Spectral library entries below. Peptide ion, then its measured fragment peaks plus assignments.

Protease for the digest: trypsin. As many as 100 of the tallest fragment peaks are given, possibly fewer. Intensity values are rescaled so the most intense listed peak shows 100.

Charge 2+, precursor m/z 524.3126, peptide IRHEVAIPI
217.994 | 2%; 229.149 | 29% <y2>; 233.162 | 2%; 245.099 | 2%
253.159 | 3%; 270.186 | 2% <b2>; 300.145 | 2%; 315.178 | 2%
316.225 | 3%; 318.184 | 7% <b5^2>; 318.725 | 2%; 335.213 | 3%
342.232 | 2% <y3>; 355.152 | 1%; 364.216 | 1%; 367.177 | 1%
385.192 | 1%; 396.253 | 4%; 397.209 | 3%; 407.247 | 9% <b3>
422.204 | 3%; 424.239 | 3%; 434.172 | 2%; 436.199 | 3%
437.207 | 3% <internal HEVA>; 444.763 | 2%; 446.241 | 2%; 458.181 | 3%
458.768 | 1% <b8^2>; 473.738 | 3%; 474.225 | 3%; 475.292 | 2%
480.726 | 2%; 488.259 | 2%; 489.314 | 1%; 491.252 | 1%
503.255 | 1%; 515.310 | 2% <parent-H2O^2>; 516.232 | 2%; 516.275 | 2%
519.258 | 1% <b4-NH3>; 526.173 | 2%; 536.290 | 14% <b4>; 536.318 | 1%
536.348 | 2%; 539.204 | 2%; 554.427 | 2%; 575.103 | 2%
577.387 | 2%; 578.271 | 2%; 587.328 | 2%; 589.343 | 2%
590.298 | 2%; 590.332 | 1%; 604.286 | 2%; 605.281 | 2%
607.354 | 4%; 615.329 | 2%; 617.345 | 3% <b5-H2O>; 631.341 | 1%
635.357 | 8% <b5>; 645.358 | 1%; 651.368 | 2%; 654.028 | 1%
664.300 | 2%; 664.318 | 3%; 668.363 | 2%; 672.381 | 1%
674.397 | 1%; 678.395 | 16% <a6>; 678.429 | 2%; 684.416 | 1%
688.411 | 2%; 689.368 | 8% <b6-NH3>; 690.426 | 2%; 691.401 | 2%
694.342 | 2%; 700.290 | 2%; 706.393 | 100% <b6>; 706.592 | 1%
707.427 | 1%; 710.293 | 1%; 720.412 | 2%; 742.348 | 1%
774.470 | 1%; 789.332 | 2%; 791.483 | 66% <a7>; 792.096 | 1%
801.443 | 2%; 804.445 | 1%; 805.495 | 4%; 806.346 | 2%
819.478 | 96% <b7>; 819.924 | 1%; 821.409 | 1%; 830.406 | 1%
833.492 | 3%; 835.502 | 1%; 889.431 | 3%; 922.522 | 2%
Reliability: 0.99

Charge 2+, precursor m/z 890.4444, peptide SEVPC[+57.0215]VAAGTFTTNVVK
215.095 | 2%; 217.068 | 2%; 217.076 | 2%; 233.138 | 2%
288.154 | 1% <a3>; 316.146 | 1% <b3>; 317.142 | 2% <internal TTN>; 357.150 | 2%
359.152 | 2%; 367.135 | 1%; 413.199 | 1% <b4>; 428.195 | 3% <internal PC[+57.0215]VA>
486.223 | 1%; 488.312 | 1%; 499.224 | 1%; 528.262 | 1%
548.256 | 1%; 556.248 | 2% <internal PC[+57.0215]VAAG>; 560.332 | 1% <y5>; 573.219 | 1% <b5>
581.296 | 3%; 598.293 | 1%; 604.836 | 1%; 626.257 | 1%
655.322 | 1%; 659.810 | 1%; 660.323 | 1%; 661.379 | 3% <y6>
664.390 | 1%; 672.304 | 3% <b6>; 673.298 | 3%; 731.757 | 1%
734.358 | 1%; 743.332 | 3% <b7>; 759.881 | 1%; 808.452 | 3% <y7>
814.376 | 4% <b8>; 818.433 | 2%; 881.449 | 1% <parent-H2O^2>; 892.441 | 8%
892.485 | 3% <y8-NH3>; 909.500 | 5% <y8>; 966.529 | 3% <y9>; 1037.555 | 5% <y10>
1039.562 | 2%; 1108.599 | 5% <y11>; 1464.739 | 100% <y14>; 1563.816 | 13% <y15>
1779.886 | 18% <parent>
Reliability: 0.99